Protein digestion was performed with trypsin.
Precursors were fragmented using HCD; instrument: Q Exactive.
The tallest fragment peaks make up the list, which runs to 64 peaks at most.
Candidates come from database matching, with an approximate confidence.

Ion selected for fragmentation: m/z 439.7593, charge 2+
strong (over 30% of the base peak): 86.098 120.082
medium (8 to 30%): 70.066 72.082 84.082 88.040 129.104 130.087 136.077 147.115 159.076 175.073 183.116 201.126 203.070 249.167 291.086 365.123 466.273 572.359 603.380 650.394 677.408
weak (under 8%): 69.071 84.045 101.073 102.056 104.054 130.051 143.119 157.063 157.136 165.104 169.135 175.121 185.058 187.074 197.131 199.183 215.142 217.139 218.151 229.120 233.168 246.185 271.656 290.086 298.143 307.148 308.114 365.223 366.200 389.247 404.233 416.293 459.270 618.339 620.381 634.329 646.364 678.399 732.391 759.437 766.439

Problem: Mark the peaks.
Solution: 147.115 -> y1 +K, 218.151 -> y2 +A, 365.223 -> y3 +F, 466.273 -> y4 +T, 650.394 -> y6 +AI, 229.120 -> b2 +EV, 732.391 -> b7, 129.104 -> y1-H2O, 130.087 -> y1-NH3, 102.056 -> a1, 201.126 -> a2, 72.082 -> imm. V, 84.045 -> imm. E-H2O, 84.082 -> imm. K-NH3, 86.098 -> imm. L/I, 120.082 -> imm. F

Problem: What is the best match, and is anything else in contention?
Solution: EVAITFAK, confident, 98%

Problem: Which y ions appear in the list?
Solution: y1, y2, y3, y4 and y6.